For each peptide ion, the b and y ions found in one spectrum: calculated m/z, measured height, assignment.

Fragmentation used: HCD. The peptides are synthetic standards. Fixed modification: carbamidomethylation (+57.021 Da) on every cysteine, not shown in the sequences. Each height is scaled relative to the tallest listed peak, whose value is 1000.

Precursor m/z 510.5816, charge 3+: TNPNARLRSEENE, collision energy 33
148.06/40 (y1)
216.10/130 (b2)
609.30/10 (y10(2+))
634.82/40 (b11(2+))
657.82/1000 (y11(2+))
691.84/40 (b12(2+))
714.84/60 (y12(2+))

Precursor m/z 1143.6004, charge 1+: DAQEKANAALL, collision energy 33
187.07/200 (b2)
245.19/20 (y2)
315.13/630 (b3)
444.17/820 (b4)
572.27/230 (b5)
643.30/1000 (b6)
700.44/230 (y7)
757.35/390 (b7)
828.38/450 (b8)
829.48/70 (y8)
899.42/280 (b9)
1012.51/250 (b10)
1028.57/50 (y10)

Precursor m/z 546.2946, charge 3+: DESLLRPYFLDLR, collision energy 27
175.12/10 (y1)
245.08/240 (b2)
288.20/360 (y2)
332.11/50 (b3)
357.69/20 (b6(2+))
403.23/40 (y3)
462.25/20 (y7(2+))
516.31/40 (y4)
540.30/110 (y8(2+))
596.85/310 (y9(2+))
653.39/170 (y10(2+))
663.38/30 (y5)
696.90/1000 (y11(2+))
714.38/20 (b6)
761.42/40 (y12(2+))
923.50/70 (y7)

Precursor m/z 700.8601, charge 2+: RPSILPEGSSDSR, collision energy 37
175.12/160 (y1)
254.16/10 (b2)
262.15/1000 (y2)
341.19/10 (b3)
454.28/20 (b4)
567.36/110 (b5)
608.26/90 (y6)
793.46/100 (b7)
834.36/150 (y8)
937.51/20 (b9)
1060.53/20 (y10)
1139.57/390 (b11)
1147.56/40 (y11)
1226.60/40 (b12)
1244.61/180 (y12)

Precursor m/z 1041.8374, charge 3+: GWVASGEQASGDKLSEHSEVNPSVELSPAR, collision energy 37
175.12/110 (y1)
244.11/1000 (b2)
343.18/260 (b3)
343.21/70 (y3)
414.21/30 (b4)
430.24/90 (y4)
478.26/30 (y9(2+))
501.25/20 (b5)
543.32/120 (y5)
672.37/100 (y6)
761.39/20 (y14(2+))
771.44/60 (y7)
858.47/60 (y8)
869.42/30 (y16(2+))
955.52/480 (y9)
990.01/50 (y18(2+))
1069.56/280 (y10)
1076.04/30 (y20(2+))
1119.55/50 (y21(2+))
1155.07/50 (y22(2+))
1168.63/140 (y11)
1283.62/40 (y24(2+))
1297.67/80 (y12)
1312.13/40 (y25(2+))
1347.64/40 (b26(2+))
1355.65/50 (y26(2+))
1384.71/190 (y13)
1391.17/30 (y27(2+))
1521.77/120 (y14)
1650.81/30 (y15)
1737.84/90 (y16)
1850.92/40 (y17)